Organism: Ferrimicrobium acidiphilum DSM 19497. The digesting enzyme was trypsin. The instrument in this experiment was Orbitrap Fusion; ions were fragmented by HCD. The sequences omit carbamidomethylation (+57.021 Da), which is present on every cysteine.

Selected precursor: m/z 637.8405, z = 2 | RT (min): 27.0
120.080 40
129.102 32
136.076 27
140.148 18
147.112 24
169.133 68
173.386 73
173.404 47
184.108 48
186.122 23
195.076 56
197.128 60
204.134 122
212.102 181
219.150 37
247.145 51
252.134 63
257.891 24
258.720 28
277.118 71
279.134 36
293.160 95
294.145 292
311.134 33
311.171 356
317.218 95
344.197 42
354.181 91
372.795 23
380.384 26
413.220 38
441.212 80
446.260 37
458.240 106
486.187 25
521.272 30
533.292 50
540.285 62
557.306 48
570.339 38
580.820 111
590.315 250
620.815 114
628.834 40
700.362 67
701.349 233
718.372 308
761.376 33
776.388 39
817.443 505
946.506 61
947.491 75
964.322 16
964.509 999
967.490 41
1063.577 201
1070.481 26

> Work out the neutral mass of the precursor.
First m/z − 1.00728, then × 2: 1273.666 Da.

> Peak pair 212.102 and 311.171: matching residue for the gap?
Peak-to-peak difference 99.069; matches valine (V), residue mass 99.068.

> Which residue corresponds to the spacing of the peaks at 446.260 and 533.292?
Peak-to-peak difference 87.032; matches serine (S), residue mass 87.032.

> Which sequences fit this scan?
NPVFVQGSEIGK (99%)

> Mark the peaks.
{"147.112": "y1", "204.134": "y2", "317.218": "y3", "446.260": "y4", "533.292": "y5", "590.315": "y6", "718.372": "y7", "817.443": "y8", "964.509": "y9", "1063.577": "y10", "580.820": "y11++", "212.102": "b2", "311.171": "b3", "458.240": "b4", "557.306": "b5", "129.102": "y1-H2O", "186.122": "y2-H2O", "700.362": "y7-H2O", "701.349": "y7-NH3", "946.506": "y9-H2O", "947.491": "y9-NH3", "195.076": "b2-NH3", "293.160": "b3-H2O", "294.145": "b3-NH3", "441.212": "b4-NH3", "540.285": "b5-NH3", "184.108": "a2", "628.834": "prec-H2O++", "169.133": "internal-PV-CO", "197.128": "internal-PV", "219.150": "internal-VF-CO", "247.145": "internal-VF", "344.197": "internal-PVF", "120.080": "imm. F"}

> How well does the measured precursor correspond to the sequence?
The calculated m/z equals 637.8406; accordingly, the error equals -0.2 ppm.

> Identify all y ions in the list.
y1, y2, y3, y4, y5, y6, y7, y8, y9, y10 and y11.

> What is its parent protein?
Magnesium transporter MgtE (FEAC_05550, A0A0D8FXD7), residues 13 to 24.

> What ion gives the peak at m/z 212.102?
Assignment for m/z 212.102: b2, i.e. the first 2 residues (NP), charge 1+.